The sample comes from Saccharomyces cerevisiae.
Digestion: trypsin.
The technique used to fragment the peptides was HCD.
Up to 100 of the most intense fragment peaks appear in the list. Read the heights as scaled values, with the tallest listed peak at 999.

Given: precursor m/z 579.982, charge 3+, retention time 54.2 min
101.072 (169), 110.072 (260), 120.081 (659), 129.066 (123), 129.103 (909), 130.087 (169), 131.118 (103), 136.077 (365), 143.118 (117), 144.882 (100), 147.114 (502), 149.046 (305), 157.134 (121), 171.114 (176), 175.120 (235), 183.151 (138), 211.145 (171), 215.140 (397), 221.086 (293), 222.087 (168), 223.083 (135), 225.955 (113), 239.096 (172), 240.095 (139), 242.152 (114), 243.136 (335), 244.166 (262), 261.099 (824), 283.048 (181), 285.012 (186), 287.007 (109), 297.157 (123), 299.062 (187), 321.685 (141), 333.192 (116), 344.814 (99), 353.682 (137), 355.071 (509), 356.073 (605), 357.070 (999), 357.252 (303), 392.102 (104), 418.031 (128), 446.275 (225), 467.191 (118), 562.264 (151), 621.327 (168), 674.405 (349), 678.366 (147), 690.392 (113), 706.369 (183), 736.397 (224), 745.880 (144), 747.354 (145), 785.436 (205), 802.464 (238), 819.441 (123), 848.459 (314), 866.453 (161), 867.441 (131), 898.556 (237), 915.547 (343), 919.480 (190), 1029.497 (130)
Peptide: KYPM(+15.99)LGLAGGLETFPK - highly likely, 90%
Modified residues: oxidation on M4 | Chemical formula: C81H128N18O22S | Theoretical neutral mass: 1736.9171 Da | Share of listed intensity explained: 27% | Protein match: Protoporphyrinogen oxidase (HEM14, P40012) | Residues: 265-280 | Taxon: Saccharomyces cerevisiae | Precursor neutral mass: 1736.924 Da | Residues whose order the peaks leave open: K1-G6, G9-L11, E12-F14
What each peak is: 147.114 [y_1], 244.166 [y_2], 621.327 [y_5], 848.459 [y_8], 919.480 [y_9], 706.369 [b_6], 353.682 [b_6 2+], 819.441 [b_7], 129.103 [y_1-H2O], 130.087 [y_1-NH3], 678.366 [a_6], 120.081 [imm(F)], 136.077 [imm(Y)]